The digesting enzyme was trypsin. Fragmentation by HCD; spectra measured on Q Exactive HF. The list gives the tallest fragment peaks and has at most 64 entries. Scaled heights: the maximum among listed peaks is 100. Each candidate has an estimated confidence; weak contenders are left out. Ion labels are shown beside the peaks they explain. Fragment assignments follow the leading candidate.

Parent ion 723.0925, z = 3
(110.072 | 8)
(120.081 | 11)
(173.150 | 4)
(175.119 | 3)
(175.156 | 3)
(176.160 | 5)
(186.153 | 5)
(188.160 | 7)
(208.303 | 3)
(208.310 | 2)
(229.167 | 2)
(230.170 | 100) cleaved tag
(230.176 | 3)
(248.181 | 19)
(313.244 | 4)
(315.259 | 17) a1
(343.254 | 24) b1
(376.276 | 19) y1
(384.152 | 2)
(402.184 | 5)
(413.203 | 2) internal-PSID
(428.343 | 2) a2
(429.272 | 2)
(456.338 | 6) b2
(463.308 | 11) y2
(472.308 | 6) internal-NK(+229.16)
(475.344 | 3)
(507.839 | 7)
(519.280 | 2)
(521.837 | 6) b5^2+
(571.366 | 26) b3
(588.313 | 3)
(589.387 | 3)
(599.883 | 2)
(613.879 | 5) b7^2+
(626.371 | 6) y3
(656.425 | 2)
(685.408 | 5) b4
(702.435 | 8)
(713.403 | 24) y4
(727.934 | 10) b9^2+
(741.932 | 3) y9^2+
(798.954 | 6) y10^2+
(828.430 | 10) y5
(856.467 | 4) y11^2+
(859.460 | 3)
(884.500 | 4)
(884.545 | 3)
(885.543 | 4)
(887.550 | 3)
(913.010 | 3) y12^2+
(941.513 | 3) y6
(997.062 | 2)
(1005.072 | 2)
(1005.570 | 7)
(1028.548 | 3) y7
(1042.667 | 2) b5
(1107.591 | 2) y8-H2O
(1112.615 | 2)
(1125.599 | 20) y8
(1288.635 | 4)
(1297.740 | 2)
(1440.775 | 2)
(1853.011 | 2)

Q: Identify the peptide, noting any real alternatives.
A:
1. (+229.16)-IIDNK(+229.16)PSIDSYSK(+229.16) (0.99)

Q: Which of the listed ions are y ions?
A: y1, y2, y3, y4, y5, y6, y7, y8, y9, y10, y11 and y12.

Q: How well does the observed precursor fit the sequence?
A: That is an error of +2.4 ppm, since the calculated m/z is 723.0908.

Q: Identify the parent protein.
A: ATP-dependent translocase ABCB1 (ABCB1, P08183), residues 368 to 380.

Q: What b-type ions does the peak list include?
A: b1, b2, b3, b4, b5, b7 and b9.